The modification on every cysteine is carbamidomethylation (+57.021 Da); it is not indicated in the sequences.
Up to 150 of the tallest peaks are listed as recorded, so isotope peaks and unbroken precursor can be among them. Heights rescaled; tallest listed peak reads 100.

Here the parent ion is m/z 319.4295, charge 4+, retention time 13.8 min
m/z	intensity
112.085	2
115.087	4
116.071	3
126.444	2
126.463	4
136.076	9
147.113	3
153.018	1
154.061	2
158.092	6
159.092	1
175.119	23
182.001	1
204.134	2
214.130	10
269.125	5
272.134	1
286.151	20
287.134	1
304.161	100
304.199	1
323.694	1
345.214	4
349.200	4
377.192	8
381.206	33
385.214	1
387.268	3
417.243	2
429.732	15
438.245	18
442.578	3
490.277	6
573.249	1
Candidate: RGYIRDPIER
Conf.: very strong
Next best: none in contention
Modifications: none | Monoisotopic mass: 1273.6891 Da | Share of listed intensity explained: 79% | Backbone bonds with an ion: 8 of 9 | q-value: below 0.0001 | Taxon: Sordaria macrospora
Peak identities: y1 175.119, y2 304.161, y3 417.243, b2 214.130, b3 377.192, b4 490.277, b5^2+ 323.694, b6^2+ 381.206, b7^2+ 429.732, y1-NH3 158.092, y2-H2O 286.151, y2-NH3 287.134, a3 349.200, int. RD 272.134, immonium Y 136.076

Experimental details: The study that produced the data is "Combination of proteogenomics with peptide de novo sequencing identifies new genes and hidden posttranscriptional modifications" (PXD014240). Sample: Sordaria macrospora. The sample: strain: R19027 (wild type); genotype: wild type; genome: PRJNA391581; material: mycelium; time: 7 days; medium: BMM liquid medium; method: trypsin digestion, pH 8. Peptides were produced with trypsin as the protease.